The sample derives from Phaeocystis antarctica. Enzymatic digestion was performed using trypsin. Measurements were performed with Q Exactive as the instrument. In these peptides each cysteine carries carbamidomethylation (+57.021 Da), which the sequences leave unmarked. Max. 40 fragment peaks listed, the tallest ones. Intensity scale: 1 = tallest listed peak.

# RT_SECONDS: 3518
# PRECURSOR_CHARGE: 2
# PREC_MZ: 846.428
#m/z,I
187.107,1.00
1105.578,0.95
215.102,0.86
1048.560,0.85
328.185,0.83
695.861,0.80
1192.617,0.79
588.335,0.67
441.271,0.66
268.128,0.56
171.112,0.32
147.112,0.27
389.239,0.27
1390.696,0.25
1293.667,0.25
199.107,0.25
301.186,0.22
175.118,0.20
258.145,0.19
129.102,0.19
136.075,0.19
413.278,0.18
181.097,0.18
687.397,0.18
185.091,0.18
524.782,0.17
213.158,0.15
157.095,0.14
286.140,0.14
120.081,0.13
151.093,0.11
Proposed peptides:
1. DVSPTSGPTYVAQLEK (99%)
Modified residues: none | Theoretical neutral mass: 1690.8414 Da | Bonds covered: 10 of 15 | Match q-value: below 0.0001 | Taxon: Phaeocystis antarctica | Stretches of unproven order: D1-V2, P8-Y10, A12-Q13, L14-E15
Labelled peaks: 129.102 (y1-H2O), 136.075 (immonium Y), 147.112 (y1), 157.095 (SP-CO internal), 171.112 (VA internal), 181.097 (PT-H2O internal), 185.091 (SP internal), 187.107 (a2), 199.107 (PT internal), 215.102 (b2), 258.145 (y2-H2O), 268.128 (SPT-H2O internal), 286.140 (SPT internal), 389.239 (y3), 524.782 (y9++), 588.335 (y5), 687.397 (y6), 695.861 (y13++), 1048.560 (y9), 1105.578 (y10), 1192.617 (y11), 1293.667 (y12), 1390.696 (y13)